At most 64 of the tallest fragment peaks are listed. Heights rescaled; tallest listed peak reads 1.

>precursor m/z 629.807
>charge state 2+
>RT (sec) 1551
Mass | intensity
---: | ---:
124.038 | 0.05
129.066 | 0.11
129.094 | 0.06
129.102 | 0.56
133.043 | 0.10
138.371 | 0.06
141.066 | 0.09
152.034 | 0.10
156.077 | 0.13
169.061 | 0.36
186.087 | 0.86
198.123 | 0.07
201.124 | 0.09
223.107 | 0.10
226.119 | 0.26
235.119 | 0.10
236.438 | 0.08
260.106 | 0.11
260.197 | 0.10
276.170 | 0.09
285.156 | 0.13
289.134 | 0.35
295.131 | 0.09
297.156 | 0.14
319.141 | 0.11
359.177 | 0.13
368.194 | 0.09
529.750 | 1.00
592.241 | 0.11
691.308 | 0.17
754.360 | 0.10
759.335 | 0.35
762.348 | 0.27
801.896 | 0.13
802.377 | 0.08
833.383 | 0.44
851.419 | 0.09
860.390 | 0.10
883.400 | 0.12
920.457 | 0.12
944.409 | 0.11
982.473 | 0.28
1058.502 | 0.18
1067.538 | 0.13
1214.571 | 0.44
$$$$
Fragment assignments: 156.077 -> y1, 201.124 -> b2, 297.156 -> int(PQA), 319.141 -> y2, 368.194 -> int(PQAA), 529.750 -> y10++, 592.241 -> y5, 691.308 -> y6, 762.348 -> y7, 833.383 -> y8, 944.409 -> y9-NH3, 1058.502 -> y10
Matches: {"ISPQAAVDASYH": 0.99}
Modified residues: none
Elemental formula: C55H83N15O19
Calculated monoisotopic mass: 1257.5990 Da
Intensity explained: 32%
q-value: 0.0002
Observed mass: 1257.599 Da

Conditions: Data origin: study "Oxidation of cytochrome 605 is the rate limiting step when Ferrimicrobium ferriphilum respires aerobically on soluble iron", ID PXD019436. The biological source of the sample is Ferrimicrobium acidiphilum DSM 19497. Recorded for this sample: strain: DSM 19497; material: cells. Proteolysis: trypsin. MS instrument: Orbitrap Fusion | fragmentation: HCD.